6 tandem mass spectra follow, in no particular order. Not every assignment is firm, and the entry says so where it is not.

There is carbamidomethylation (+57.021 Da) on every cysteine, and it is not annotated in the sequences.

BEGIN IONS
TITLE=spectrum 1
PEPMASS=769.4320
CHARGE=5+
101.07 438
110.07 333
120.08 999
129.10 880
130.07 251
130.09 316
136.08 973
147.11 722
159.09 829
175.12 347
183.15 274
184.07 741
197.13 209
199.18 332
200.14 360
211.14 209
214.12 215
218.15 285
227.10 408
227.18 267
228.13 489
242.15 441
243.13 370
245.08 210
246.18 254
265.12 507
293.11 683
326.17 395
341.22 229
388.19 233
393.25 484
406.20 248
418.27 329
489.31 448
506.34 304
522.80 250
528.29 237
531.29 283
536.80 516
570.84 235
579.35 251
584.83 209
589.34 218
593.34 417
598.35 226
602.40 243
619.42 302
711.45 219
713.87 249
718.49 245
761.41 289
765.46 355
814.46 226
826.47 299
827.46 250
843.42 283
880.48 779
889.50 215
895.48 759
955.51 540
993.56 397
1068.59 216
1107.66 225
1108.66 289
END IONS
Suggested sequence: SRKPYNVNLLLGGVDPITHKPSLYWLDYLASLAK selected as M+1 - 0.90
Assigned peaks: 136.08 -> Imm-Y, 129.10 -> y1-H2O, 159.09 -> Imm-W, 880.48 -> y8, 147.11 -> y1, 536.80 -> b9++, 228.13 -> internal LGG, 489.31 -> y5, 593.34 -> b10++, 993.56 -> y9, 326.17 -> internal DPI, 200.14 -> y2-H2O, 765.46 -> y7, 110.07 -> Imm-H, 418.27 -> y4, 130.09 -> y1-NH3, 218.15 -> y2, 827.46 -> b7-H2O, 602.40 -> y6, 528.29 -> b9-NH3++, 341.22 -> internal NLL, 214.12 -> internal GGV, 584.83 -> b10-NH3++

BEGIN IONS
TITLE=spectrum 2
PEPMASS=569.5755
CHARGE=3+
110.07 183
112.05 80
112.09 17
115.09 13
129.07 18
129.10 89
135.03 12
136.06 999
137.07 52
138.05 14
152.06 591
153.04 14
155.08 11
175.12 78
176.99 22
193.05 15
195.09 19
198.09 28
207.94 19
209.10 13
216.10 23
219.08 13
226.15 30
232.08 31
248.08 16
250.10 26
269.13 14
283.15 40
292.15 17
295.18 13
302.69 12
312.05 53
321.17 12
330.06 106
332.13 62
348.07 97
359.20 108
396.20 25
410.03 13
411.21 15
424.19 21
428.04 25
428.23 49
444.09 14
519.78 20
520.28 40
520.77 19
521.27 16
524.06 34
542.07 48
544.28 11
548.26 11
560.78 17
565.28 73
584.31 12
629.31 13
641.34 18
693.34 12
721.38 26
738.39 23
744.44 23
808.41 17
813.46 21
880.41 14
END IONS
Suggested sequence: AGSAHGTM(ox)ASGVHS(ph)PSR selected as M+1 - 0.95
Assigned peaks: 110.07 -> Imm-H, 359.20 -> y3, 175.12 -> y1, 565.28 -> y5-H3PO4, 332.13 -> y5++, 428.23 -> y4-H3PO4, 283.15 -> y5-H3PO4++, 198.09 -> b3-H2O, 721.38 -> y7-H3PO4, 396.20 -> a5, 216.10 -> b3, 424.19 -> b5, 129.07 -> b2, 112.09 -> Imm-R-NH3, 808.41 -> y8-H3PO4, 269.13 -> b4-H2O

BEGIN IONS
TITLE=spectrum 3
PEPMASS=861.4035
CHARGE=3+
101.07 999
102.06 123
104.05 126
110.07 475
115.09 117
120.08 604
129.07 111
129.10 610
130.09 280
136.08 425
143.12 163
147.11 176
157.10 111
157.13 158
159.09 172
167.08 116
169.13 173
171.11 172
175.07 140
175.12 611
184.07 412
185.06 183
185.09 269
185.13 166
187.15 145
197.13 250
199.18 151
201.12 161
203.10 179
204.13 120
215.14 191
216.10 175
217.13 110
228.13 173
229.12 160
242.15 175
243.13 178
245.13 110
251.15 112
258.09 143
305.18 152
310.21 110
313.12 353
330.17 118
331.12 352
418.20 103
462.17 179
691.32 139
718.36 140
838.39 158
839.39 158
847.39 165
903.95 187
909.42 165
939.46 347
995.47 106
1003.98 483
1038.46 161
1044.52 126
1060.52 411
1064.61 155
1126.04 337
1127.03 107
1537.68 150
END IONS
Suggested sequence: DSQMLEALRPCIEEAFCIQDR selected as M+1 - 0.99
Assigned peaks: 101.07 -> Imm-Q, 175.12 -> y1, 120.08 -> Imm-F, 1003.98 -> y16++, 1060.52 -> y17++, 313.12 -> b3-H2O, 331.12 -> b3, 939.46 -> y15++, 1126.04 -> y18++, 903.95 -> y14++, 185.06 -> b2-H2O, 462.17 -> b4, 909.42 -> y7, 847.39 -> y13++, 1038.46 -> y8, 838.39 -> y6, 1537.68 -> y12, 175.07 -> a2, 691.32 -> y5, 1044.52 -> b9, 104.05 -> Imm-M, 102.06 -> Imm-E, 995.47 -> y16-NH3++, 418.20 -> y3

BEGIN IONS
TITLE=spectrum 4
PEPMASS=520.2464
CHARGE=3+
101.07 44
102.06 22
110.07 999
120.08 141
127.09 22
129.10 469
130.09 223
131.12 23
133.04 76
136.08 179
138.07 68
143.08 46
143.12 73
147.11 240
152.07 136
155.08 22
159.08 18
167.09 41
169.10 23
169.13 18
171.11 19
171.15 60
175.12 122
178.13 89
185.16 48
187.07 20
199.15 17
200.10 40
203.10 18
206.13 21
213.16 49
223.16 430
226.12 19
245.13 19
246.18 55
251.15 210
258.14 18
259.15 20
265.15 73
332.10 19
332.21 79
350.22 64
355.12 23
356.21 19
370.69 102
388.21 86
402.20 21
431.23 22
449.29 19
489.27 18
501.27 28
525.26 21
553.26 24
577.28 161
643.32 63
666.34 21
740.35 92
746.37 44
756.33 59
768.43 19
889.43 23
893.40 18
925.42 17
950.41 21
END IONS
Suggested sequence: none found

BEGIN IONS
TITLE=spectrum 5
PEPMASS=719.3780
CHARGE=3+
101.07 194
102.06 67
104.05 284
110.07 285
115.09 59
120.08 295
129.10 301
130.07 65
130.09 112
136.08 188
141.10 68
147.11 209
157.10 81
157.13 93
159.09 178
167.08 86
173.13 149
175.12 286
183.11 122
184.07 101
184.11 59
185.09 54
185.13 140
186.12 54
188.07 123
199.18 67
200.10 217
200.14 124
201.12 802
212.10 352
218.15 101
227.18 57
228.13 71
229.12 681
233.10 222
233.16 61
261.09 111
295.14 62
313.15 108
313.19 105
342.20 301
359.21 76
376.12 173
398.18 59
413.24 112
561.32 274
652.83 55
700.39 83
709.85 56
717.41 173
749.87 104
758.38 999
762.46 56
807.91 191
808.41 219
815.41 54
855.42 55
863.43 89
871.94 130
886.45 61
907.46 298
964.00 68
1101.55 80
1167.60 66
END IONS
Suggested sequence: DLLAQVPNWSQADRPAAFR selected as M+1 - 0.99
Assigned peaks: 758.38 -> y13++, 201.12 -> a2, 229.12 -> b2, 212.10 -> internal PN, 342.20 -> b3, 907.46 -> y16++, 120.08 -> Imm-F, 175.12 -> y1, 561.32 -> y5, 808.41 -> y14++ M+1, 200.10 -> internal AQ, 101.07 -> Imm-Q, 807.91 -> y14++, 159.09 -> Imm-W, 717.41 -> y6, 185.13 -> internal LA, 871.94 -> y15++, 200.14 -> internal QV-CO, 413.24 -> b4, 313.19 -> internal LAQ, 749.87 -> y13-NH3++, 157.13 -> internal LA-CO, 863.43 -> y15-NH3++, 700.39 -> y6-NH3, 1101.55 -> y10-NH3, 359.21 -> y6++, 228.13 -> internal QV, 964.00 -> y17++, 199.18 -> internal LL-CO, 886.45 -> y8-NH3, 398.18 -> internal PNW, 184.11 -> internal PN-CO, 227.18 -> internal LL, 709.85 -> y12++, 652.83 -> y11++, 815.41 -> y7-NH3

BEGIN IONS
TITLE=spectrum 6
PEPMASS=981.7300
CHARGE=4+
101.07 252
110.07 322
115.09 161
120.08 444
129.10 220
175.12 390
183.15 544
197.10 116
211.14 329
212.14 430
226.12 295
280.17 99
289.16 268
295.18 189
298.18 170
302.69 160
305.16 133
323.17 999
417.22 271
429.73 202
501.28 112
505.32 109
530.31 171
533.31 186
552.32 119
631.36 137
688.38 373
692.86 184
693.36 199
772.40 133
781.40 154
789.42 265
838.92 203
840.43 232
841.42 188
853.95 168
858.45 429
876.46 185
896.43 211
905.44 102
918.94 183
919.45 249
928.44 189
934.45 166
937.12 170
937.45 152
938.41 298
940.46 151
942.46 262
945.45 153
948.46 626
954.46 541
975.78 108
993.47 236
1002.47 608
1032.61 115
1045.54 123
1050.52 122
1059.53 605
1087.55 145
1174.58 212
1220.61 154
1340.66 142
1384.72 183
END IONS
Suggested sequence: GRPISPASTNPFDMLDHAPLPPQPLSTQS(ph)TGTLQNR selected as M+2 - 0.60; GRPISPASTNPFDMLDHAPLPPQPLST(ph)QSTGTLQNR selected as M+2 - 0.25
Assigned peaks (best match): 323.17 -> internal PPQ, 1059.53 -> b20++, 183.15 -> internal PI-CO, 954.46 -> b18++, 120.08 -> Imm-F, 858.45 -> y8-H3PO4, 175.12 -> y1, 688.38 -> y6, 211.14 -> internal PI, 110.07 -> Imm-H, 938.41 -> y8-H2O, 226.12 -> internal PQ, 417.22 -> y3, 289.16 -> y2, 789.42 -> y7, 101.07 -> Imm-Q, 919.45 -> b17++ M+1, 1174.58 -> y11-H3PO4, 429.73 -> y8-H3PO4++, 693.36 -> y13-H3PO4++ M+1, 533.31 -> internal PLPPQ, 692.86 -> y13-H3PO4++, 918.94 -> b17++, 1384.72 -> y13-H3PO4, 530.31 -> y4, 298.18 -> internal PIS, 853.95 -> y16-H3PO4++, 1220.61 -> b23++, 945.45 -> b18-H2O++, 1087.55 -> y10-H3PO4, 1340.66 -> b13, 772.40 -> y7-NH3, 1050.52 -> b20-H2O++, 197.10 -> b2-NH3, 280.17 -> internal PIS-H2O

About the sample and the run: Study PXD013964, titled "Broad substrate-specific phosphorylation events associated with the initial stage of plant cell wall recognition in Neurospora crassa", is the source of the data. This one is from Neurospora crassa. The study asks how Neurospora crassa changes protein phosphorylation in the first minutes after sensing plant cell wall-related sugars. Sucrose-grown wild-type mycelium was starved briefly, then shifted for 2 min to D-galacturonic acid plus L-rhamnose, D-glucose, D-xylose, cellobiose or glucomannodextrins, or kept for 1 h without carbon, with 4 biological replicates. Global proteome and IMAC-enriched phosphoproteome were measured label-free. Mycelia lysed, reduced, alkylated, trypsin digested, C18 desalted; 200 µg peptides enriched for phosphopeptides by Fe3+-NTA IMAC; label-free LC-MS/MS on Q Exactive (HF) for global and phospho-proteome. Proteins were proteolysed with trypsin.